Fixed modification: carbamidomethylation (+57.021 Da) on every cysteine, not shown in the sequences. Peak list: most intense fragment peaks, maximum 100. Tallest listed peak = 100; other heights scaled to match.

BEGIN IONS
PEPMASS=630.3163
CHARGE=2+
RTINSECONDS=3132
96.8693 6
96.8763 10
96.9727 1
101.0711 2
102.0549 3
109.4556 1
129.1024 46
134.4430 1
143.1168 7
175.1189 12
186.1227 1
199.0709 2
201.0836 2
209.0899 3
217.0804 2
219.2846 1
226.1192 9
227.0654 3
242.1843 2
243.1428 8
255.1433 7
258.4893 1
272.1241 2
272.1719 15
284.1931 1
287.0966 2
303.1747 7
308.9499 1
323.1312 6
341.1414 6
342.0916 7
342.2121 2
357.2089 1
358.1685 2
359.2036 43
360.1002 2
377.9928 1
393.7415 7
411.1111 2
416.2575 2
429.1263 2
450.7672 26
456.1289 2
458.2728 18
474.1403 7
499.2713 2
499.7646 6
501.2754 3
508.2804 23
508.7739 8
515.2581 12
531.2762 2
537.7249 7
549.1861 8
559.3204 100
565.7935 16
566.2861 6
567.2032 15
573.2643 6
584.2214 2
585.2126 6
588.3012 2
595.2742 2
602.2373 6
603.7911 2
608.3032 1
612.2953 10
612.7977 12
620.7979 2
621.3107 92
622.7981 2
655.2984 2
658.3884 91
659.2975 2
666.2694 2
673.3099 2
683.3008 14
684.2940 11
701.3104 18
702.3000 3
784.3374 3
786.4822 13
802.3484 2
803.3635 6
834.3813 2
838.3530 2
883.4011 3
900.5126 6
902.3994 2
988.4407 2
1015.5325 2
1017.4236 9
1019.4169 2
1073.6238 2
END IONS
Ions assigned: y5 559.3204 | precursor-H2O++ 621.3107 | y6 658.3884 | y3 359.2036 | y8++ 450.7672 | y9++ 508.2804 | y4 458.2728 | b6 701.3104 | y10++ 565.7935 | y2 272.1719 | b6-H2O 683.3008 | y7 786.4822 | y1 175.1189 | internal-NK 243.1428 | b3-H2O 342.0916 | y7++ 393.7415 | y2-NH3 255.1433 | b5 602.2373 | b5-NH3 585.2126 | y9-NH3++ 499.7646 | a1 102.0549 | b2-H2O 227.0654 | b3 360.1002 | a6 673.3099 | a2 217.0804 | internal-NKV 342.2121 | y9-H2O++ 499.2713
Rank 1: EDDNKVTVSPR [secure, 99%]
Mass error: +2.1 ppm
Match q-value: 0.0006

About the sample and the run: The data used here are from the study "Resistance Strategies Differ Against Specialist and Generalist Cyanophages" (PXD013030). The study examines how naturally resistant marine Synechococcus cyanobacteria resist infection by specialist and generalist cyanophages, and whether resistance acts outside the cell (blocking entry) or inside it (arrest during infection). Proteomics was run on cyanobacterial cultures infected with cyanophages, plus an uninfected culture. Recorded for this sample: organism: Synechococcus; treatment: cyanophage infection. Peptides were produced with trypsin as the protease. The instrument was Q Exactive, and the fragmentation method was HCD.